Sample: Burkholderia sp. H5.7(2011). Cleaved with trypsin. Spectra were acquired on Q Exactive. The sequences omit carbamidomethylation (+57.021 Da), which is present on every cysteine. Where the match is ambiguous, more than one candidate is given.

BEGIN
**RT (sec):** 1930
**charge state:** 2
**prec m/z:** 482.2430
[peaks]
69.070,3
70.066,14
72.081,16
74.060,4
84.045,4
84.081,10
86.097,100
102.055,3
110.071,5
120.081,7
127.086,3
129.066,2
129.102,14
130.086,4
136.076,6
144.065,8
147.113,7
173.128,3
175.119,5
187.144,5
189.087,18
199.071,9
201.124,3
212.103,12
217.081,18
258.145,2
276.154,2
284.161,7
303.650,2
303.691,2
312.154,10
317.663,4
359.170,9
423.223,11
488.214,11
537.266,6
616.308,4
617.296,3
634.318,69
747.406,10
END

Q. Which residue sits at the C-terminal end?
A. Lysine, symbol K.

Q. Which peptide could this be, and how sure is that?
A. DTIPNFEK
Match probability: 99%

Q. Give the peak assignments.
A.
mz,ion
147.113,y_1
276.154,y_2
423.223,y_3
537.266,y_4
634.318,y_5
317.663,y_5++
747.406,y_6
217.081,b_2
129.102,y_1-H2O
130.086,y_1-NH3
258.145,y_2-H2O
616.308,y_5-H2O
617.296,y_5-NH3
199.071,b_2-H2O
312.154,b_3-H2O
189.087,a_2
212.103,int. PN
359.170,int. PNF
488.214,int. PNFE
70.066,imm P
74.060,imm T
84.045,imm E-H2O
84.081,imm K-NH3
86.097,imm L/I
102.055,imm E
120.081,imm F